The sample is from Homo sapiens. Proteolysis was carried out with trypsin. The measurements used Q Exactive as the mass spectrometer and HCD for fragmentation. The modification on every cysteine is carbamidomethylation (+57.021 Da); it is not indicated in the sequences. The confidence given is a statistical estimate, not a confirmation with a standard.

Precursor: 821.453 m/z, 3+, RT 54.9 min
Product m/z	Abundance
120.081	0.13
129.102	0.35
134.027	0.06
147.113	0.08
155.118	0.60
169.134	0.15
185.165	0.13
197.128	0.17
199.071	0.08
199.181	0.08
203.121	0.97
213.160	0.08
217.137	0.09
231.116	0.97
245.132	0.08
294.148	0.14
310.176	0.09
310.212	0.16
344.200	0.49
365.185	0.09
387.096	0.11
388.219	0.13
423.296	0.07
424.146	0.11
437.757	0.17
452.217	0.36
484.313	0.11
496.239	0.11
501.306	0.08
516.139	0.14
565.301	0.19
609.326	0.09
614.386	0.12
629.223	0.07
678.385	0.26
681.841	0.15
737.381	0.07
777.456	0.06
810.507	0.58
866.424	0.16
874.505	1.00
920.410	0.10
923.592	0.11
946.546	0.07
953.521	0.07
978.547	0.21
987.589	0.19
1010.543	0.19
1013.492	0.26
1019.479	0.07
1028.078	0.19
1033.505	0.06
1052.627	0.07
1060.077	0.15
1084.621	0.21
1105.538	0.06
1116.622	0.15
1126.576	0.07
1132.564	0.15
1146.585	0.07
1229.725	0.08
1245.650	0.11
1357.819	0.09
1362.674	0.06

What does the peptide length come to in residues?
Residues: 22.

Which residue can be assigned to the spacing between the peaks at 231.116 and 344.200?
Gap: 113.084 | Match: leucine or isoleucine (L/I) | Residue mass: 113.084

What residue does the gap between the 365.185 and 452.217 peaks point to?
The gap is 87.032, which matches serine (S), residue mass 87.032.

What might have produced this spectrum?
VMLVNSM[Oxidation]NTVKELLPVLISAM[Oxidation]K, 0.99

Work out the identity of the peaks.
y(1)-H2O	129.102
y(1)	147.113
int PV-CO	169.134
int LV-CO	185.165
int PV	197.128
a(2)	203.121
int LV	213.160
int ML-CO	217.137
b(2)	231.116
int ML	245.132
y(2)	294.148
int LPV	310.212
b(3)	344.200
y(3)	365.185
y(4)-CH4SO	388.219
int LLPV	423.296
y(8)++	437.757
y(4)	452.217
int KELL	484.313
y(5)-CH4SO	501.306
y(5)	565.301
y(6)-CH4SO	614.386
y(6)	678.385
b(12)++	681.841
y(7)	777.456
y(8)-CH4SO	810.507
y(8)	874.505
y(9)-CH4SO	923.592
y(17)++	953.521
y(18)-CH4SO++	978.547
y(9)	987.589
y(18)++	1010.543
y(19)-CH4SO++	1028.078
y(19)++	1060.077
y(20)-CH4SO++	1084.621
b(10)	1105.538
y(20)++	1116.622
y(11)	1229.725
y(12)	1357.819
b(12)	1362.674

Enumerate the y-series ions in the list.
y1, y2, y3, y4, y5, y6, y7, y8, y9, y11, y12, y17, y18, y19 and y20.

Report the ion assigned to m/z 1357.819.
The peak at m/z 1357.819 is the ion y(12), which here means the last 12 residues (KELLPVLISAMK), charge 1+.